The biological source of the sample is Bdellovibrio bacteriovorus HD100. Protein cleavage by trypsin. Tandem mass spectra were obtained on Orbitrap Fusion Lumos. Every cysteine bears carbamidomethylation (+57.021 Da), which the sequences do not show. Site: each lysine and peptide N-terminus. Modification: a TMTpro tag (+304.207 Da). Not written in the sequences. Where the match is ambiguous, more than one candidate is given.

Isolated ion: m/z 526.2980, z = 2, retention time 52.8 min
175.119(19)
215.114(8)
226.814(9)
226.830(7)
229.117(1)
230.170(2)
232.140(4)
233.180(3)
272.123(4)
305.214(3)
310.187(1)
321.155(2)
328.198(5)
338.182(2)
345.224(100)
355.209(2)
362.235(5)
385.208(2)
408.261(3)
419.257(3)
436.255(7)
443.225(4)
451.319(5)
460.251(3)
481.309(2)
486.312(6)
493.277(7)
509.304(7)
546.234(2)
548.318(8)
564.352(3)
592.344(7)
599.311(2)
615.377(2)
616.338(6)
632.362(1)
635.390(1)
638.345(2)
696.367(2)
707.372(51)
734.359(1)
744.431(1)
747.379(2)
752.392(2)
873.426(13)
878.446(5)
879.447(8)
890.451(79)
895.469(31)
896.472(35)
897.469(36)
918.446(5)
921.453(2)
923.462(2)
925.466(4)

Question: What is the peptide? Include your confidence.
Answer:
1. MGVDLGR - 99%

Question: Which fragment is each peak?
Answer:
| m/z | ion |
|---|---|
| 175.119 | y1 |
| 215.114 | y2-17 |
| 229.117 | internal DL |
| 232.140 | y2 |
| 272.123 | internal GVD |
| 305.214 | whole tag |
| 328.198 | y3-17 |
| 345.224 | y3 |
| 385.208 | internal GVDL |
| 408.261 | a1 |
| 436.255 | b1 |
| 443.225 | y4-17 |
| 460.251 | y4 |
| 493.277 | b2 |
| 564.352 | a3 |
| 592.344 | b3 |
| 599.311 | y6-17 |
| 616.338 | y6 |
| 707.372 | b4 |